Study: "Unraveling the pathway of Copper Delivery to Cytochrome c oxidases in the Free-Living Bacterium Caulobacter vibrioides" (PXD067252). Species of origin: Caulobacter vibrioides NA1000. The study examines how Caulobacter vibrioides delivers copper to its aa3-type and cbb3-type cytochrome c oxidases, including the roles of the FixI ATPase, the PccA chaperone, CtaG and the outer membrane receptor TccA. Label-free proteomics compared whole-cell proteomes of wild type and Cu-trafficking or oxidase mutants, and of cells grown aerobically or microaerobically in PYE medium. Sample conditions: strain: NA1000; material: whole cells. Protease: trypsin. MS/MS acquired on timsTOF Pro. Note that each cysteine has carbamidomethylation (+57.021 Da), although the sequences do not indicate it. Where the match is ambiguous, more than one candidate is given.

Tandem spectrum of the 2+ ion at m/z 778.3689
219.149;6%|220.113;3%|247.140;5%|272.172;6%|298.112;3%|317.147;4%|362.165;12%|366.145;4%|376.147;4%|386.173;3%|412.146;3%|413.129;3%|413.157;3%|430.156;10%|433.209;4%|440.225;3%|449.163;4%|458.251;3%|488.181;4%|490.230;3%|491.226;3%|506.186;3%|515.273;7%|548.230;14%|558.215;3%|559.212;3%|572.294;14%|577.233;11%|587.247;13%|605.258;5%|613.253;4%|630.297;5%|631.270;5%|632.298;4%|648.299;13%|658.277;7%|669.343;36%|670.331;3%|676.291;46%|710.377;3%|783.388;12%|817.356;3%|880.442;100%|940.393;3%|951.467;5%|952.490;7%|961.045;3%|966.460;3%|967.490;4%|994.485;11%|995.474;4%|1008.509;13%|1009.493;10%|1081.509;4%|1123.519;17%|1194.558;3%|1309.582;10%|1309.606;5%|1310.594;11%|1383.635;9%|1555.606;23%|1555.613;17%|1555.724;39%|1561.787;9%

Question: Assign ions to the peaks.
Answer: y2 at 272.172; y3 at 458.251; y4 at 515.273; y5 at 572.294; y6 at 669.343; y7 at 783.388; y8 at 880.442; y9 at 951.467; y10 at 1008.509; y11 at 1123.519; y12 at 1194.558; y13 at 1309.582; b2 at 247.140; b3 at 362.165; b4 at 433.209; b5 at 548.230; b6 at 605.258; b7 at 676.291; b6-H2O at 587.247; b7-H2O at 658.277; a2 at 219.149; a7 at 648.299; prec at 1555.724; y13 13C at 1310.594

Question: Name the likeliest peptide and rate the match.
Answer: FVDADGAPNPGGWPR (99%)

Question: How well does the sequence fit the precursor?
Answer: The computed m/z is 778.3680; the error is therefore +1.1 ppm.

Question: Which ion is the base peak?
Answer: m/z 880.442 is assigned as y8, that is, the last 8 residues (PNPGGWPR), charge 1+.

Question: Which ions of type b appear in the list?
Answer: b2, b3, b4, b5, b6 and b7.

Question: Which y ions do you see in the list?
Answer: y2, y3, y4, y5, y6, y7, y8, y9, y10, y11, y12 and y13.